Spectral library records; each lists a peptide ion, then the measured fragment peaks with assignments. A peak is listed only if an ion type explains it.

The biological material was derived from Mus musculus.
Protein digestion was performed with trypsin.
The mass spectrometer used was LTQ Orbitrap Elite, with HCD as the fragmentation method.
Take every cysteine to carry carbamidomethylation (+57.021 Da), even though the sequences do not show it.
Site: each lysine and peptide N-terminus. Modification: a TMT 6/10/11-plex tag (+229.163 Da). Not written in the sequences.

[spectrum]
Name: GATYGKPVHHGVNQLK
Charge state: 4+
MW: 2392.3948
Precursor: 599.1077
- 110.071,100.0% (immonium H)
- 230.171,41.9% (tag ion)
- 518.814,38.2% (b6++)
- 616.875,35.8% (b8++)
- 685.405,32.1% (b9++)
- 376.276,28.3% (y1)
- 887.553,18.1% (y6)
- 731.463,16.6% (y4)
- 489.361,15.6% (y2)
- 195.088,15.4% (internal HG)
- 459.278,6.8% (b3)
- 521.965,6.7% (b11+++)
- 512.810,6.1% (y7++)
- 136.076,6.1% (immonium Y)
- 567.341,5.9% (b7++)
- 358.229,5.5% (b2)
- 830.535,5.4% (y5)
- 294.157,4.4% (internal HGV)
- 167.093,4.3% (internal HG-CO)
- 592.999,4.2% (b13+++)
- 714.438,4.1% (y4-NH3)
- 243.110,3.9% (internal NQ)
- 408.199,3.9% (internal HGVN)
- 870.523,3.6% (y6-NH3)
Probability: 0.99

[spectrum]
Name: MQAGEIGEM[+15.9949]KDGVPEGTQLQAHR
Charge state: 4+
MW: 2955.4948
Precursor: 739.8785
- 230.171,100.0% (tag ion)
- 746.370,83.1% (b5)
- 1136.581,54.5% (y10)
- 175.119,49.0% (y1)
- 910.487,40.8% (y8)
- 617.329,33.3% (b4)
- 511.273,32.3% (y4)
- 624.360,29.7% (y5)
- 1039.528,27.6% (y9)
- 718.377,27.2% (a5)
- 489.270,25.4% (b2)
- 199.108,24.9% (internal PE-CO)
- 102.055,24.5% (immonium E)
- 383.216,24.4% (y3)
- 227.103,22.4% (internal PE)
- 752.419,20.1% (y6)
- 560.307,19.2% (b3)
- 861.437,18.3% (b12++)
- 361.212,18.1% (b1)
- 110.071,16.6% (immonium H)
- 859.453,15.8% (b6)
- 101.071,13.6% (immonium Q)
- 312.179,12.3% (y2)
- 187.072,10.9% (internal GE)
- 853.466,10.6% (y7)
- 494.246,10.3% (y4-NH3)
Probability: 0.90

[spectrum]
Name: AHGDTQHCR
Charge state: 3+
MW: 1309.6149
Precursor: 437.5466
- 110.071,100.0% (immonium H)
- 219.637,62.5% (b2++)
- 301.207,44.8% (b1)
- 610.311,43.7% (b4)
- 230.172,40.9% (tag ion)
- 472.211,37.5% (y3)
- 175.120,30.9% (y1)
- 305.663,30.2% (b4++)
- 335.151,29.9% (y2)
- 273.214,25.0% (a1)
- 318.123,17.5% (y2-NH3)
- 248.148,13.9% (b3++)
- 236.609,13.2% (y3++)
Probability: 0.99

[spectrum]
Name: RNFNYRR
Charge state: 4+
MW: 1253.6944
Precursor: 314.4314
- 120.081,100.0% (immonium F)
- 175.119,71.6% (y1)
- 136.076,52.8% (immonium Y)
- 112.087,30.8% (immonium R-NH3)
- 250.662,23.5% (b2++)
- 304.668,18.2% (y4++)
- 378.202,16.6% (y5++)
- 435.226,16.5% (y6++)
- 193.640,15.4% (b1++)
- 477.259,15.0% (y3-NH3)
- 483.290,14.5% (b2-NH3)
- 230.171,12.9% (tag ion)
- 381.218,12.5% (b4++)
- 247.646,10.9% (y3++)
- 591.302,10.4% (y4-NH3)
- 296.155,10.1% (y4-NH3++)
- 158.093,9.7% (y1-NH3)
- 324.198,6.9% (b3++)
- 426.711,6.5% (y6-NH3++)
Probability: 0.99

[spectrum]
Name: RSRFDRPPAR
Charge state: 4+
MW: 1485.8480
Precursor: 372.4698
- 343.210,100.0% (y3)
- 440.263,99.2% (y4)
- 175.119,81.5% (y1)
- 230.171,64.5% (tag ion)
- 368.214,51.4% (precursor-NH3++++)
- 112.087,42.6% (immonium R-NH3)
- 368.463,41.2% (precursor-NH3++++ iso1)
- 437.741,38.2% (b5-NH3++)
- 446.255,36.8% (b5++)
- 298.686,31.4% (y5++)
- 120.081,31.1% (immonium F)
- 297.839,29.2% (b5+++)
- 423.235,27.2% (y4-NH3)
- 326.182,26.2% (y3-NH3)
- 429.733,22.9% (y7++)
- 246.156,22.0% (y2)
- 220.635,20.4% (y4++)
- 542.789,12.7% (y9-NH3++)
- 356.199,11.2% (y6++)
- 158.093,10.5% (y1-NH3)
Probability: 0.99

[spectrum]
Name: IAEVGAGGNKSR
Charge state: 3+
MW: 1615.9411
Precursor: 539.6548
- 230.171,100.0% (tag ion)
- 543.335,52.5% (b3)
- 975.556,22.7% (y8)
- 175.119,22.1% (y1)
- 343.255,21.4% (b1)
- 315.260,21.2% (a1)
- 699.427,20.4% (b5)
- 637.855,19.6% (y11++)
- 414.292,19.4% (b2)
- 537.815,14.0% (y9++)
- 201.087,13.0% (internal AE)
- 958.530,11.0% (y8-NH3)
- 1074.622,10.3% (y9)
- 830.469,9.2% (y6-NH3)
- 515.341,8.4% (a3)
- 642.407,8.2% (b4)
- 1274.708,8.2% (y11)
- 918.526,7.8% (y7)
- 112.087,7.8% (immonium R-NH3)
- 847.497,6.7% (y6)
- 488.281,6.4% (y8++)
- 102.055,6.1% (immonium E)
Probability: 0.99